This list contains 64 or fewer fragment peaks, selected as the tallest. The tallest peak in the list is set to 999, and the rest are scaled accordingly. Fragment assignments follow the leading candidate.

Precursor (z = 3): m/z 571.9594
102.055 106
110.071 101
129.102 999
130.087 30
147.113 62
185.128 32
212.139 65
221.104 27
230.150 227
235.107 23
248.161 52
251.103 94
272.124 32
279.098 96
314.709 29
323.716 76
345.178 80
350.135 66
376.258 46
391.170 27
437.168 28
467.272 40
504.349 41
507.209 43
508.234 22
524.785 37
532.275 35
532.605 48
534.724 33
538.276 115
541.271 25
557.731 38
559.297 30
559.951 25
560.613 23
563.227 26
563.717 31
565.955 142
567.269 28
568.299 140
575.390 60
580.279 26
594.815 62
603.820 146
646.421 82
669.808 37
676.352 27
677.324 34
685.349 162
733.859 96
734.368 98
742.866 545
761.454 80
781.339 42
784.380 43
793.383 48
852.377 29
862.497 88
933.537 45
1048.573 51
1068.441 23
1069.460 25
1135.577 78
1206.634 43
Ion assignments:
- y(1) +K, 147.113
- y(2) +T, 248.161
- y(3) +K, 376.258
- y(4) +K, 504.349
- y(5) +A, 575.390
- y(6) +A, 646.421
- y(6)^2, 323.716
- y(7) +D, 761.454
- y(8) +T, 862.497
- y(9) +A, 933.537
- y(9)^2, 467.272
- y(10) +D, 1048.573
- y(10)^2, 524.785
- y(11) +S, 1135.577
- y(11)^2, 568.299
- y(12) +A, 1206.634
- y(12)^2, 603.820
- y(13)^2 +Y, 685.349
- y(14)^2 +D, 742.866
- y(15)^3 +K, 538.276
- b(2) +TK, 230.150
- b(3) +D, 345.178
- b(4) +Y, 508.234
- b(7) +ASD, 781.339
- b(7)^2, 391.170
- b(8) +A, 852.377
- b(10) +TD, 1068.441
- b(10)^2, 534.724
- b(13)^2 +AAK, 669.808
- b(14)^2 +K, 733.859
- b(15)^2 +T, 784.380
- y(1)-H2O, 129.102
- y(1)-NH3, 130.087
- y(6)-H2O^2, 314.709
- y(11)-H2O^2, 559.297
- y(12)-H2O^2, 594.815
- y(13)-H2O^2, 676.352
- b(2)-H2O, 212.139
- precursor-H2O^3, 565.955
- int(YA), 235.107
- int(DY-CO), 251.103
- int(DY), 279.098
- int(DYA), 350.135
- int(DYAS), 437.168
- b(14)^2 13C, 734.368
Likeliest peptide: TKDYASDATDAAKKTK
Chance of being right: 0.99
Theoretical neutral mass: 1712.8581 Da; Mass error: -1.0 ppm; Explained intensity: 85%; Bond coverage: 15 of 15; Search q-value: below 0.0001; Measured neutral mass: 1712.856 Da

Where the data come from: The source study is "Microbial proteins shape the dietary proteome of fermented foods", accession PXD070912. Metaproteomic survey of 17 fermented foods, each analysed in triplicate, to measure how much microbial protein contributes to the food proteome. This subset holds three tempeh runs. Sample conditions: material: tempeh; extract: SDS lysate, S-Trap tryptic peptides. Enzyme used for proteolysis: trypsin. Acquisition details: instrument Orbitrap Exploris 480, fragmentation HCD.